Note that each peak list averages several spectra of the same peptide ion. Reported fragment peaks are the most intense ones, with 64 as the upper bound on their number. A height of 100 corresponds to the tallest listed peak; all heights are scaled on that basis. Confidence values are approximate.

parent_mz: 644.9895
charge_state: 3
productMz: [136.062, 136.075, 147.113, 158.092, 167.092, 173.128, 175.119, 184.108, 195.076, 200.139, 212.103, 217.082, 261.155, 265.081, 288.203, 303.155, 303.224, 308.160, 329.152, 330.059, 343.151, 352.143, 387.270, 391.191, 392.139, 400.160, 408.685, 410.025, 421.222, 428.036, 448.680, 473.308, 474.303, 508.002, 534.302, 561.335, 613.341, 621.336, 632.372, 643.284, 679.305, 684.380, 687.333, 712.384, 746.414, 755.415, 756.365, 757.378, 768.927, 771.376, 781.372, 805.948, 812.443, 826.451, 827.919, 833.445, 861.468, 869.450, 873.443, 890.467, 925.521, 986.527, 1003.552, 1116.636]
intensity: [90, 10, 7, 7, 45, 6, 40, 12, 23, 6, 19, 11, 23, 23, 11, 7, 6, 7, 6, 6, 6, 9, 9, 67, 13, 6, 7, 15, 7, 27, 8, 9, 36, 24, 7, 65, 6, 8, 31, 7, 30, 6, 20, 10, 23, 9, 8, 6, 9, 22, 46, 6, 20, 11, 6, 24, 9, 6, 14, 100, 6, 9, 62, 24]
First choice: NPSIS(ph)THLLGSNASSVIR (prob. 0.80); alternatively NPSIST(ph)HLLGSNASSVIR (prob. 0.15)
Too few site-determining ions to place the modification firmly.
Protein: Universal stress protein UP12 (uspG, P39177)
Marked peaks (best match): y9 (890.467) | y5 (561.335) | y10 (1003.552) | y1 (175.119) | y4 (474.303) | y6 (632.372) | y11 (1116.636) | y8 (833.445) | y7 (746.414) | b2-NH3 (195.076) | y16-H3PO4++ (812.443) | b2 (212.103) | y9-NH3 (873.443) | a2 (184.108) | y2 (288.203) | y14-H3PO4++ (712.384) | y10-NH3 (986.527) | y15-H3PO4++ (768.927) | y3 (387.270) | y1-NH3 (158.092) | b7-H2O++ (400.160)

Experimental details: Species: Escherichia coli. Dissociation method: HCD.